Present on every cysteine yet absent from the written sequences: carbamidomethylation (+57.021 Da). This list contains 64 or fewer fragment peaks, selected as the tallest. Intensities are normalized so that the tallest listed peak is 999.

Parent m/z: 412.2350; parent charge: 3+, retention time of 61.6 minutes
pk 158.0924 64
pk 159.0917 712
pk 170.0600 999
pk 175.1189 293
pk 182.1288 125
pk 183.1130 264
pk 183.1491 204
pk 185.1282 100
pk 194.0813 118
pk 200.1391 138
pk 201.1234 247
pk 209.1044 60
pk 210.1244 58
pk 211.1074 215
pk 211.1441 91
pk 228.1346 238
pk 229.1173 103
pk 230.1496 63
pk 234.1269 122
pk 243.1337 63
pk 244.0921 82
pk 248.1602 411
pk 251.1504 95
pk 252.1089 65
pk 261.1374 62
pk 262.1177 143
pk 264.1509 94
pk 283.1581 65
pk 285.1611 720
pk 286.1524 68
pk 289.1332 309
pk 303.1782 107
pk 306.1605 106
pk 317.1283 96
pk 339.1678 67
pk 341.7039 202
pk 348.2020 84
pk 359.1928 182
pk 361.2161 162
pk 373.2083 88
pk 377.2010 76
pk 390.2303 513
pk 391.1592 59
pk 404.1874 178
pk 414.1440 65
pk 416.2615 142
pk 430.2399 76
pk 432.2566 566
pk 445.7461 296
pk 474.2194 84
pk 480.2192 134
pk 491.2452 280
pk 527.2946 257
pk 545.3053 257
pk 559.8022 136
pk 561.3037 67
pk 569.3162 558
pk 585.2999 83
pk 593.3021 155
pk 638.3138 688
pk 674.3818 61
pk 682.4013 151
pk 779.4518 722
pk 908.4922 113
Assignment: VQVEPLHASVR
ID confidence: 99%
Modified residues: none
Error: +0.2 ppm
Cleavages seen: 8 of 10
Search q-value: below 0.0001
Protein: DNA polymerase I (polA, Q9HT80)
Position in protein: 87-97
Taxon: Pseudomonas aeruginosa
Precursor neutral mass: 1233.683 Da
Peak labels: 158.0924 [y1-NH3], 175.1189 [y1], 200.1391 [a2], 210.1244 [b2-H2O], 211.1074 [b2-NH3], 228.1346 [b2], 285.1611 [y5++], 341.7039 [y6++], 348.2020 [int PLH], 361.2161 [y3], 390.2303 [y7++], 432.2566 [y4], 445.7461 [y8-H2O++], 559.8022 [y10-NH3++], 569.3162 [y5], 682.4013 [y6], 779.4518 [y7], 908.4922 [y8]

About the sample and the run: Species: Pseudomonas aeruginosa PAO1. Proteomic study of how zinc availability affects Pseudomonas aeruginosa, comparing cultures grown in M9 minimal medium with or without 14.2 µM added Zn2+. Strain MPAO1 and a cntM knockout unable to make the zinc-complexing metabolite pseudopaline were used, with biological triplicates analysed by both DDA and DIA. The sample: material: cells; medium: M9 minimal medium; time: 16 h (mid-log phase). The protease here was trypsin. MS instrument: Q Exactive.